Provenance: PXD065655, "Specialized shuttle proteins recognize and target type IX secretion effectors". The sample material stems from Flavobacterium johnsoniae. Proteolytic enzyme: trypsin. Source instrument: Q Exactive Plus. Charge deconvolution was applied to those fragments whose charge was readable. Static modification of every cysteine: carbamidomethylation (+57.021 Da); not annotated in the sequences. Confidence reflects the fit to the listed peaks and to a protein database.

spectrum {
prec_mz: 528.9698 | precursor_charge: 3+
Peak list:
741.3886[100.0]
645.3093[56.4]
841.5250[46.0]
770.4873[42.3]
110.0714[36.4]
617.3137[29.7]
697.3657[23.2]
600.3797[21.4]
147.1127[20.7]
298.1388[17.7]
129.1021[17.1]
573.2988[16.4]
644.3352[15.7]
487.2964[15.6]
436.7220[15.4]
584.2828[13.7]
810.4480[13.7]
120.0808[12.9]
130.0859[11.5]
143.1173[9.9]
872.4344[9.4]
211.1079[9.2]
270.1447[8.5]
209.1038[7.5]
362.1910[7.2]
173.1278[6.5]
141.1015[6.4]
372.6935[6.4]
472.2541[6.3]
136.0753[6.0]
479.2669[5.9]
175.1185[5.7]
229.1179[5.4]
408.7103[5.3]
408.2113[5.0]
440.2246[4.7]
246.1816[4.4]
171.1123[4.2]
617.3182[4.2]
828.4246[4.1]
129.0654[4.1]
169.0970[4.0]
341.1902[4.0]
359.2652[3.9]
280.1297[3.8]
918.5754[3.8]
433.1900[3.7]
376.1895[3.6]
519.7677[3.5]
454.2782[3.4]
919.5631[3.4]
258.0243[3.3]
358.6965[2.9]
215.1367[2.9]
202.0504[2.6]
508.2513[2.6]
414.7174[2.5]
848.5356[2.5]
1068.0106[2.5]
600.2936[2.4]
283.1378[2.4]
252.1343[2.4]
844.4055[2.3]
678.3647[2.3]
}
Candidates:
1. [Formyl]-ALHGTHVAGIIAQIR, probability 0.60
2. ALHGT[Formyl]HVAGIIAQIR, probability 0.15
The peaks do not settle the modification site.
Ion assignments, assuming the first: {"645.3093": "b6", "841.5250": "y8", "770.4873": "y7", "110.0714": "Imm-H", "617.3137": "a6", "600.3797": "y5", "487.2964": "y4", "436.7220": "b9++", "872.4344": "b9", "372.6935": "b7++", "175.1185": "y1", "408.2113": "b8++", "508.2513": "b5"}